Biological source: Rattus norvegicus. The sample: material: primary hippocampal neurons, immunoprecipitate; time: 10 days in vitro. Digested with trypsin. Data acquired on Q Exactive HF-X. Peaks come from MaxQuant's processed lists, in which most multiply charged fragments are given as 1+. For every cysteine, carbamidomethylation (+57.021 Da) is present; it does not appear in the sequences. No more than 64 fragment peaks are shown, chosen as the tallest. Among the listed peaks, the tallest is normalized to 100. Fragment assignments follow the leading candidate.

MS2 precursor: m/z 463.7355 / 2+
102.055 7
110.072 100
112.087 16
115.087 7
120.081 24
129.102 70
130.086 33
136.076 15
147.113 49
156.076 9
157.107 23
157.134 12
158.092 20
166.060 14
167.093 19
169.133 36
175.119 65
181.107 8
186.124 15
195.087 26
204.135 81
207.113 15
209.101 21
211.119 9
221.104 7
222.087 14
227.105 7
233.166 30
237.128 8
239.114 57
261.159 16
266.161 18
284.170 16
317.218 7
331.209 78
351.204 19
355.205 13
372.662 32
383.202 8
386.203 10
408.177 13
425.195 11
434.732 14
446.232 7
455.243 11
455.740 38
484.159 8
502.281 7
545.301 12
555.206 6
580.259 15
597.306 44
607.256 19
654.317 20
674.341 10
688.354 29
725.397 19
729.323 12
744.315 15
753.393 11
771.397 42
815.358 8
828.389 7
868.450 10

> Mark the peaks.
y1+ +K	147.11
y2+ +H	284.17
y3+ +A	355.21
y4+ +F	502.28
y5+ +W	688.35
b2+ +TH	239.11
b3+ +W	425.20
y1-H2O+	129.10
y1-NH3+	130.09
y2-H2O+	266.16
b2-H2O+	221.10
a2+	211.12
immonium H	110.07
immonium F	120.08

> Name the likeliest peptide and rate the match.
THWFAHK
Probability: 98%